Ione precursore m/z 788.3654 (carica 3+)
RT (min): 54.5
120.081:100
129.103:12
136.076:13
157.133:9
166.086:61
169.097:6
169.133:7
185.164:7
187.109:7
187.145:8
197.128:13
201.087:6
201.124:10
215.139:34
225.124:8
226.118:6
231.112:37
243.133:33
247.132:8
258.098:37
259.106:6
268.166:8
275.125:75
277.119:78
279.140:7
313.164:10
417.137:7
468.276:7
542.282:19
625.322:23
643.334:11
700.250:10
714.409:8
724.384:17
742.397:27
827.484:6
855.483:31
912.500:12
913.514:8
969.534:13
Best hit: HHPAVTVIGGPSGDDGGNSAEIEF
Confidence in the match: 0.90
Precursor error: -3.5 ppm | Protein: GPI anchored protein, putative (AFUA_4G09600, Q4WPK6) | Position in protein: 91-114 | Measured neutral mass: 2362.074 Da | Peptide ends: one end was not made by the enzyme | Stretches of unproven order: P3-V5, P11-E23
Ion assignments: 120.081 is immonium F; 166.086 is y1; 169.097 is int. PA; 201.087 is int. AE; 201.124 is int. VT; 215.139 is int. EI-CO; 225.124 is int. EI-H2O; 243.133 is int. EI; 247.132 is a2; 268.166 is int. PAV; 275.125 is b2; 277.119 is y2-H2O; 313.164 is b6-H2O^2; 542.282 is b5; 625.322 is b6-H2O; 643.334 is b6; 714.409 is a7; 724.384 is b7-H2O; 742.397 is b7; 827.484 is a8; 855.483 is b8; 912.500 is b9; 969.534 is b10

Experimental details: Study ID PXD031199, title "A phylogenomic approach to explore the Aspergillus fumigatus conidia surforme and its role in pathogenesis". The sample: material: conidial surface peptides (trypsin shaving); medium: potato dextrose agar. The proteins had been digested by trypsin. Instrument for these spectra: Q Exactive HF.